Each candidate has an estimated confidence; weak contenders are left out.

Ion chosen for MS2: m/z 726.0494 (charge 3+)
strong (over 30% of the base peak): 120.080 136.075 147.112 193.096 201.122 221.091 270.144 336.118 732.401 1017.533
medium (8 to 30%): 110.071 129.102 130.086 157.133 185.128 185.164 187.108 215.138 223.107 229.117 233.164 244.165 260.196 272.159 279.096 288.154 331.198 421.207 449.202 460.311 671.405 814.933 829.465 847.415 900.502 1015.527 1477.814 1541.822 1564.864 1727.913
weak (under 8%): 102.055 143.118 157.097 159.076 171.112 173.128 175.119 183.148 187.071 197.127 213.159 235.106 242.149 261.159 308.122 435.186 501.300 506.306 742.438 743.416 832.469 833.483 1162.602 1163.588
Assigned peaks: y(1) (147.112), y(2) (260.196), y(4) (460.311), y(14) (1541.822), y(15)^2 (814.933), b(2) (221.091), b(3) (336.118), b(4) (449.202), y(1)-H2O (129.102), y(1)-NH3 (130.086), y(15)-CH4SO (1564.864), a(2) (193.096), a(3) (308.122), a(4) (421.207), GT internal (159.076), IS-CO internal (173.128), IV-CO internal (185.164), VS internal (187.108), IS internal (201.122), IV internal (213.159), DI internal (229.117), YD internal (279.096), Imm-E (102.055), Imm-H (110.071), Imm-Y (136.075)
Peptide matches:
- GYDIVSGGTENHLM[+15.9949]LISLIK, probability 0.90
PTMs: oxidation on M14
Explained intensity: 57%
Backbone bonds with an ion: 8 of 19
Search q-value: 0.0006
Neutral mass: 2175.126 Da
Order not fixed by the main ion series: G1-Y2, G7-I16, S17-L18

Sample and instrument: Peptides were generated by digestion with trypsin. The spectra were recorded on Q Exactive. Note that fragments of known charge are reported as if singly charged.